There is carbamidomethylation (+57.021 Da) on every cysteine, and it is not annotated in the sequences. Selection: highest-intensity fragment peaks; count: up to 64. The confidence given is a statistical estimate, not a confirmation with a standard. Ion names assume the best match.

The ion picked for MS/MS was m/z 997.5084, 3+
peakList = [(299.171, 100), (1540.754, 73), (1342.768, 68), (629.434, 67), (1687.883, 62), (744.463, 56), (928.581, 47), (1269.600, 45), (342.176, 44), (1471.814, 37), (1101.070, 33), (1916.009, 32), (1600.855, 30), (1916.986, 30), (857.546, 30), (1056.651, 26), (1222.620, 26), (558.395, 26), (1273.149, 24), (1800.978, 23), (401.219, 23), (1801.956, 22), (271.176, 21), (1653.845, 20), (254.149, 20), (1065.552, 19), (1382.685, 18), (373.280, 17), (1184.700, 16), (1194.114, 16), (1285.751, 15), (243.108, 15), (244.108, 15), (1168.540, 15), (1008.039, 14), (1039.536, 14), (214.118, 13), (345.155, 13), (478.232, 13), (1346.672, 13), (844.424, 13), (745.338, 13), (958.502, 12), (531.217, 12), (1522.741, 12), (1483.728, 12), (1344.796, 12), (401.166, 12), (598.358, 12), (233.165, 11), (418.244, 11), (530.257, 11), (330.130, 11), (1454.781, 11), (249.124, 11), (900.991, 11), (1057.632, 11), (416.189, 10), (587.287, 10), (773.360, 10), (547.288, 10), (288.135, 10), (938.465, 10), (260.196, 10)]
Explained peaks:
260.196,y2 +IK
373.280,y3 +L
558.395,y5 +GK
629.434,y6 +A
744.463,y7 +D
857.546,y8 +I
928.581,y9 +A
1056.651,y10 +Q
1184.700,y11 +Q
1285.751,y12 +T
1342.768,y13 +G
1471.814,y14 +E
1600.855,y15 +E
1687.883,y16 +S
1800.978,y17 +L
900.991,y17++
1916.009,y18 +D
958.502,y18++
1008.039,y19++ +V
1065.552,y20++ +D
1101.070,y21++ +A
1194.114,y22++ +W
1222.620,y23++ +G
1273.149,y24++ +T
1346.672,y25++ +F
299.171,b3 +ANL
547.288,b5 +FT
1454.781,y14-NH3
530.257,b5-NH3
587.287,b6-NH3
773.360,b7-NH3
271.176,a3
244.108,int GW
249.124,int FT
330.130,int DVD
345.155,int TGW
401.166,int ADVD
Proposed peptide: ANLFTGWADVDLSEEGTQQAIDAGKLIK
Match confidence: confident
Other possibilities: none in contention
Modified residues: none; Molecular formula: C132H208N34O45; Error: +0.0 ppm; Intensity explained: 65%; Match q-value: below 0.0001; Organism: Streptococcus mutans; Order not shown by the fragments: A1-L3, G24-K25, I27-K28
Likely co-fragmented peptide: VNQIGTLTETFEAIEMAK (2+), giving b2 214.118, b3 342.176, y4 478.232, y8 938.465, y11 1269.600, y12 1382.685, y13 1483.728, y14 1540.754, y15 1653.845

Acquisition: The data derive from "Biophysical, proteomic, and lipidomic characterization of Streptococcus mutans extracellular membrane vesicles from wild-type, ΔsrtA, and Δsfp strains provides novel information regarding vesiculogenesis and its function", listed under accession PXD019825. Biological source: Streptococcus mutans serotype C. Recorded for this sample: material: cytoplasmic membrane; medium: Terleckyj defined medium; genotype: wild type. Digestion: trypsin. MS instrument: Q Exactive HF.